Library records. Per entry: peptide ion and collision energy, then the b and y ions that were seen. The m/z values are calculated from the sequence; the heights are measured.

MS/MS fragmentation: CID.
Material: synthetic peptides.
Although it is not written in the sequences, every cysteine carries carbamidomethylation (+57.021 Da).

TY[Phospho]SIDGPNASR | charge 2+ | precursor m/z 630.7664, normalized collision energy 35
601.305 100 y6;
716.332 79 y7;
916.448 64 y9;
660.228 58 b5;
345.085 46 b2;
545.201 26 b4;
544.284 21 y5;
432.117 19 b3;
717.249 13 b6;
829.416 13 y8;
262.151 11 y2;
999.382 10 b9;
333.188 6 y3;
928.345 3 b8;
447.231 2 y4;
580.243 2 y10^2;
1086.414 2 b10

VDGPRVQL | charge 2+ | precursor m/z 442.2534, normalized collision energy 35
669.404 100 y6;
376.706 77 b7^2;
215.103 44 b2;
752.405 38 b7;
335.206 29 y6^2;
784.431 20 y7;
624.346 18 b6;
359.229 15 y3;
612.383 13 y5;
132.102 11 y1;
260.160 9 y2;
312.677 9 b6^2;
392.719 9 y7^2;
272.124 8 b3;
525.278 7 b5;
369.177 2 b4;
515.330 2 y4

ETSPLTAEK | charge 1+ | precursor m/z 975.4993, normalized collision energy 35
658.377 100 y6;
448.240 37 y4;
745.409 35 y7;
846.457 28 y8;
829.394 17 b8;
700.351 11 b7;
347.193 10 y3;
561.324 3 y5;
629.314 3 b6;
528.266 1 b5

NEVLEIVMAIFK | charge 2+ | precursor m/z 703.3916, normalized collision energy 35
1063.622 100 y9;
950.538 64 y8;
1162.690 62 y10;
478.302 49 y4;
343.161 46 b3;
609.343 37 y5;
821.495 37 y7;
1112.602 36 b10;
407.265 32 y3;
928.481 32 b8;
999.518 32 b9;
797.440 31 b7;
244.093 29 b2;
585.288 29 b5;
294.181 27 y2;
456.245 16 b4;
581.849 15 y10^2;
1259.670 14 b11;
354.709 4 y6^2;
475.773 4 y8^2;
532.315 4 y9^2;
708.411 4 y6;
411.251 3 y7^2;
646.370 3 y11^2